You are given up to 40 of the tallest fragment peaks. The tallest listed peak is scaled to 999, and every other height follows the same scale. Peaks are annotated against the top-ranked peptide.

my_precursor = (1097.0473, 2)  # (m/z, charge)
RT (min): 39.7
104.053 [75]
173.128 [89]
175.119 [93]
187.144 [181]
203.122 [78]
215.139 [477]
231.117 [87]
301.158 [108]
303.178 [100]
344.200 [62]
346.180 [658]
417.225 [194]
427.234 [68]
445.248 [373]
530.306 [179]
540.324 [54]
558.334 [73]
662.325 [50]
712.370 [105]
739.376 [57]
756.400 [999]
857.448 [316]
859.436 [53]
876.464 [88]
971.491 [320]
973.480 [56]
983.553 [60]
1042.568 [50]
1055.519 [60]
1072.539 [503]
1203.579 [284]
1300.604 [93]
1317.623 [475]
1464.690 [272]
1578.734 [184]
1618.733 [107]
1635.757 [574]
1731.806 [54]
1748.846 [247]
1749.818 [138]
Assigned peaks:
104.053  immonium M
175.119  y1
187.144  a2
203.122  internal MV-CO
215.139  b2
231.117  internal MV
303.178  y2
344.200  internal LMV
346.180  b3
417.225  y3
427.234  b4-H2O
445.248  b4
530.306  y4
540.324  b5-H2O
558.334  b5
712.370  b7-NH3
739.376  y6-NH3
756.400  y6
857.448  y7
859.436  b8-NH3
876.464  b8
971.491  y8
973.480  b9-NH3
1055.519  y9-NH3
1072.539  y9
1203.579  y10
1300.604  y11-NH3
1317.623  y11
1464.690  y12
1578.734  y13
1618.733  y14-NH3
1635.757  y14
1731.806  y15-NH3
1748.846  y15
Candidate: TLMVLGNFNMTNTPELNQR - 99%
Formula: C93H153N27O30S2 | Monoisotopic mass: 2192.0718 Da | Error: +3.8 ppm | Organism: Akkermansia muciniphila | Precursor neutral mass: 2192.080 Da

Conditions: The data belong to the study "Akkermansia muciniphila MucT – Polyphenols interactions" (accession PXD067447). Species: Akkermansia muciniphila ATCC BAA-835. Conditions of this sample: strain: MucT (ATCC BAA-835); material: cells; medium: basal medium; treatment: vehicle control; time: 21 h. Enzyme: trypsin. For these measurements the instrument was Orbitrap Exploris 480 and fragmentation was done by HCD.